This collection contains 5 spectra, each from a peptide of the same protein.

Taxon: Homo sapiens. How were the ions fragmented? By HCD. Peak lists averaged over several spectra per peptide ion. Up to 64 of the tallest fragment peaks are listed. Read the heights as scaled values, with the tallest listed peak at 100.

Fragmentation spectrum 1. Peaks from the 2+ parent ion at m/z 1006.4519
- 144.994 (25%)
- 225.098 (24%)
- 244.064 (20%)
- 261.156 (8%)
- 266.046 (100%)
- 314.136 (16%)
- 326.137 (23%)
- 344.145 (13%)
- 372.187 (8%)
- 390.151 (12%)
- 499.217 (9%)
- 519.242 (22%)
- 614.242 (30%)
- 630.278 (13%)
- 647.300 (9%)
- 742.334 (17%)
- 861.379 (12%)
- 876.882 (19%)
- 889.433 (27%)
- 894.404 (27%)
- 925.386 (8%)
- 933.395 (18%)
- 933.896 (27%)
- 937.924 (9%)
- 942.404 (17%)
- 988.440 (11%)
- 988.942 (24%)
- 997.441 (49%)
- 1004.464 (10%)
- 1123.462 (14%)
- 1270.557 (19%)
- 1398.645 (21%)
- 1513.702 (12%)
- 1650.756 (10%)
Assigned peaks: 225.098 [b2], 261.156 [y2], 344.145 [b3-18], 372.187 [y3-18], 390.151 [int HHD], 499.217 [b4], 519.242 [y4], 614.242 [b5], 630.278 [y5-17], 647.300 [y5], 742.334 [b6], 861.379 [b7-18], 889.433 [y7], 894.404 [y14^2], 933.395 [b15^2], 933.896 [b15^2 13C], 937.924 [y15^2], 997.441 [parent-18^2], 1004.464 [y8], 1123.462 [b9], 1270.557 [y10], 1398.645 [y11], 1513.702 [y12], 1650.756 [y13]
ID: HSHHDKHEDNKQEENK (confidence 0.99)

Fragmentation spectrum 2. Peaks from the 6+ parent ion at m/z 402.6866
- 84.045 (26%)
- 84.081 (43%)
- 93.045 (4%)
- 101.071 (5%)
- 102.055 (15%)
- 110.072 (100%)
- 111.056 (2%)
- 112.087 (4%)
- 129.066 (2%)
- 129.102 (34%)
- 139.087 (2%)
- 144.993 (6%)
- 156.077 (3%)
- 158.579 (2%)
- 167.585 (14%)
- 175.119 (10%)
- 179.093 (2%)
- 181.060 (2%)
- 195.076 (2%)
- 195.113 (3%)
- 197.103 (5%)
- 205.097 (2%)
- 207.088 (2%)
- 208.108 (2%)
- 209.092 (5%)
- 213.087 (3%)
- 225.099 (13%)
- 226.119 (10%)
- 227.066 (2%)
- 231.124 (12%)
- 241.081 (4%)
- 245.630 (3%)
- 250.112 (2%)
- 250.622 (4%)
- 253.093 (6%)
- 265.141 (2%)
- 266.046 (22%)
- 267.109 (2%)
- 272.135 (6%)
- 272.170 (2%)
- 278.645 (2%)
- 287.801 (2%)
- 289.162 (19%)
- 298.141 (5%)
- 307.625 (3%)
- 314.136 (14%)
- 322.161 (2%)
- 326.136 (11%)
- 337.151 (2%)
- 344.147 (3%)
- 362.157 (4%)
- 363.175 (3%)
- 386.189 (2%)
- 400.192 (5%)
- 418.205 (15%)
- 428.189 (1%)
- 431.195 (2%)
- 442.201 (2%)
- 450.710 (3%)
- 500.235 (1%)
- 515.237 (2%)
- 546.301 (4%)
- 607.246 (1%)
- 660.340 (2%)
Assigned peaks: 84.045 [immonium E-18], 84.081 [immonium K-17], 101.071 [immonium Q], 102.055 [immonium E], 110.072 [immonium H], 112.087 [immonium R-17], 175.119 [y1], 197.103 [a2], 207.088 [b2-18], 225.099 [b2], 250.112 [b4^2], 253.093 [int HD], 265.141 [y4-17^2], 267.109 [int HE], 272.135 [y2-17], 289.162 [y2], 307.625 [b5^2], 322.161 [y5-17^2], 344.147 [b3-18], 362.157 [b3], 386.189 [y6-18^2], 400.192 [y3-18], 418.205 [y3], 431.195 [b7-18^2], 450.710 [y7-18^2], 515.237 [y8-17^2], 546.301 [y4], 660.340 [y5]
ID: HSHHDKHEDNKQEENKENR (confidence 0.99)

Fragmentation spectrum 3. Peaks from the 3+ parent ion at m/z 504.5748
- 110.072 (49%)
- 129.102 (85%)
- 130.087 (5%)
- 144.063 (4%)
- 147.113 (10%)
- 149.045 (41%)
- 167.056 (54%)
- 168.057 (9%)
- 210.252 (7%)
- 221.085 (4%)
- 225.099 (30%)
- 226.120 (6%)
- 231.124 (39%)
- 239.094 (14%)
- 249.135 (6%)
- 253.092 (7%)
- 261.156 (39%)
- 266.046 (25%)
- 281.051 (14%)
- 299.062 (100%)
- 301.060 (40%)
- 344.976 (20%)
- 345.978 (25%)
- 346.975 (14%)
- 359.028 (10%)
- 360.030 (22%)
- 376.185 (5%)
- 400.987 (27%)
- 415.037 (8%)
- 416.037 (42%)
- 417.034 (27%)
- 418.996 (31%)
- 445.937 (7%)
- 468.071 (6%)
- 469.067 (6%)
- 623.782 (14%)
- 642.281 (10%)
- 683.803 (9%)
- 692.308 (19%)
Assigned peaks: 110.072 [immonium H], 129.102 [y1-18], 130.087 [y1-17], 147.113 [y1], 249.135 [b2-17], 261.156 [y2], 376.185 [y3], 623.782 [y10^2], 642.281 [y5], 683.803 [y11-17^2], 692.308 [y11^2]
ID: KHSHHDKHEDNK (confidence 0.99)

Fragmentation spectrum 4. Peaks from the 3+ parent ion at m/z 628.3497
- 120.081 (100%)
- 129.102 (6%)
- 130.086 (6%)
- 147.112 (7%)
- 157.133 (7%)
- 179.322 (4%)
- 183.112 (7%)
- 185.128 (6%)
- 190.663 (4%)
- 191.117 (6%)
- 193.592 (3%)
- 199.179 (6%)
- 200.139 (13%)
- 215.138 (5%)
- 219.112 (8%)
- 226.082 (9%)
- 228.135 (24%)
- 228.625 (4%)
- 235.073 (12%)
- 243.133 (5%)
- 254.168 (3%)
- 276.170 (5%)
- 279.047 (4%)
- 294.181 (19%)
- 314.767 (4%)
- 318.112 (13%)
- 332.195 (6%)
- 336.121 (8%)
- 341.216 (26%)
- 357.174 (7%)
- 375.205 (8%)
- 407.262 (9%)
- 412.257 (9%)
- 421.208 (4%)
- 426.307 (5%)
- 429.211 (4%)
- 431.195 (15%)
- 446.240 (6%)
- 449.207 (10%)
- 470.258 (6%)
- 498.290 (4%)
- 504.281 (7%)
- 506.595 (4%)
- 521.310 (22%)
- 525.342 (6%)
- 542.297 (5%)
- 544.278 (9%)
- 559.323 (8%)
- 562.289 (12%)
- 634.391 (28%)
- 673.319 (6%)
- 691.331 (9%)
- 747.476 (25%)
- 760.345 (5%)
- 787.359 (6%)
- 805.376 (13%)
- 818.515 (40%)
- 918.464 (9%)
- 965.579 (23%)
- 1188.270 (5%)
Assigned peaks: 120.081 [immonium F], 129.102 [y1-18], 130.086 [y1-17], 147.112 [y1], 157.133 [int AI-28], 185.128 [int AI], 191.117 [int FA-28], 200.139 [int NI-28], 215.138 [int TL], 219.112 [int FA], 228.135 [int NI], 235.073 [b2], 243.133 [int LE], 276.170 [y2-18], 294.181 [y2], 318.112 [b3-18], 332.195 [int IFA], 336.121 [b3], 341.216 [int IIN], 357.174 [int LEN], 375.205 [int NIF], 407.262 [y3], 412.257 [int AIIN], 421.208 [a4], 431.195 [b4-18], 446.240 [int NIFA], 449.207 [b4], 470.258 [int LLEN], 498.290 [b5-64], 504.281 [y4-17], 521.310 [y4], 544.278 [b5-18], 562.289 [b5], 634.391 [y5], 673.319 [b6-18], 691.331 [b6], 747.476 [y6], 787.359 [b7-18], 805.376 [b7], 818.515 [y7], 918.464 [b8], 965.579 [y8]
ID: M(ox)STLLENIFAIINLFK (confidence 0.99)

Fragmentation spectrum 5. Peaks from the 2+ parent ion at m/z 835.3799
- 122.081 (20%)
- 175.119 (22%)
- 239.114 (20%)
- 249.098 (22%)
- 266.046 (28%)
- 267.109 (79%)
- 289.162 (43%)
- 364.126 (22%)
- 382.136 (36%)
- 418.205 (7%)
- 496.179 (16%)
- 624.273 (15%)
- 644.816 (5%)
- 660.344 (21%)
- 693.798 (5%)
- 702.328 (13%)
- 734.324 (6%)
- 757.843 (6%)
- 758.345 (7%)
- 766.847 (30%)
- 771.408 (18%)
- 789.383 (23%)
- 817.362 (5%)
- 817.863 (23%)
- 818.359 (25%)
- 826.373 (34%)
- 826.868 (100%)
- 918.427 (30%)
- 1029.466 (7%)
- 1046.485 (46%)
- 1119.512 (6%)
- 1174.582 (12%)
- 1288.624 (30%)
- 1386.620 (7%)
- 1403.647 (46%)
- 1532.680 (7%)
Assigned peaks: 175.119 [y1], 239.114 [a2], 249.098 [b2-18], 267.109 [b2], 289.162 [y2], 364.126 [b3-18], 382.136 [b3], 418.205 [y3], 496.179 [b4], 624.273 [b5], 644.816 [y10^2], 660.344 [y5], 702.328 [y11^2], 734.324 [b6-18], 757.843 [y12-18^2], 758.345 [y12-18^2 13C], 766.847 [y12^2], 789.383 [y6], 826.373 [parent-18^2], 826.868 [parent-17^2], 918.427 [y7], 1029.466 [y8-17], 1046.485 [y8], 1174.582 [y9], 1288.624 [y10], 1386.620 [y11-17], 1403.647 [y11], 1532.680 [y12]
ID: HEDNKQEENKENR (confidence 0.99)

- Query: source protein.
  Filaggrin (FLG, P20930).